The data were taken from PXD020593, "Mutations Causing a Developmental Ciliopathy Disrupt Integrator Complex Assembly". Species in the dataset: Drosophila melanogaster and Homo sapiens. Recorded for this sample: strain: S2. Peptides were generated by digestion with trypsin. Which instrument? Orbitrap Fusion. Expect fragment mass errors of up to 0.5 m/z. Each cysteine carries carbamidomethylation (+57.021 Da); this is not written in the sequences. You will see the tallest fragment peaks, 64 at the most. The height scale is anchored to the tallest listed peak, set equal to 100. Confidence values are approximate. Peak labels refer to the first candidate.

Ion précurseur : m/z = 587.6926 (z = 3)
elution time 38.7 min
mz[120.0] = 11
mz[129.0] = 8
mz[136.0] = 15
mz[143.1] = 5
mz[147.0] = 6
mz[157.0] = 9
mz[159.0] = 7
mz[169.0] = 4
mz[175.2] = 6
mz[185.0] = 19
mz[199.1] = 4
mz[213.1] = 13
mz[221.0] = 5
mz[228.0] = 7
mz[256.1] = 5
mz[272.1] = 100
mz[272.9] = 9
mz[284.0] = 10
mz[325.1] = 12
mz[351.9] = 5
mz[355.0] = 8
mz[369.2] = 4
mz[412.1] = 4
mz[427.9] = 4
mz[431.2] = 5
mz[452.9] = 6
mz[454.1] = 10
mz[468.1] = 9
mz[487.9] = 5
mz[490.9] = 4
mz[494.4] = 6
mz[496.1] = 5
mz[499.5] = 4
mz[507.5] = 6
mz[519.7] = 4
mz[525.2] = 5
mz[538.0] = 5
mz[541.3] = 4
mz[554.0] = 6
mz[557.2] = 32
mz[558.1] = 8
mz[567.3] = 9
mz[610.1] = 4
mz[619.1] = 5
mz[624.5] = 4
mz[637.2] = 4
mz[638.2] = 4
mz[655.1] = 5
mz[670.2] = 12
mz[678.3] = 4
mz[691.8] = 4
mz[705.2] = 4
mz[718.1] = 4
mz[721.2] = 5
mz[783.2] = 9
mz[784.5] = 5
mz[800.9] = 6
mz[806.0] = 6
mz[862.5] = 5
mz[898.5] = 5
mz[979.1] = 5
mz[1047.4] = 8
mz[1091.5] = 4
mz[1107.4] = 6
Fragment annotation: 272.1 [y2] | 557.2 [y5] | 185.0 [a2] | 213.1 [b2] | 670.2 [y6] | 284.0 [b3] | 783.2 [y7] | 157.0 [y1-H2O] | 567.3 [b6] | 468.1 [b5] | 558.1 [y5 iso1] | 1107.4 [y10] | 175.2 [y1] | 256.1 [a3] | 1091.5 [b11]
Candidates, best first:
#1 VLALAVSPLNLLGIDPR (confidence 99%)
PTMs: none; Chemical formula: C81H141N21O22; Calculated monoisotopic mass: 1760.0560 Da; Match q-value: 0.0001; Protein's organism: Drosophila melanogaster; Precursor neutral mass: 1760.056 Da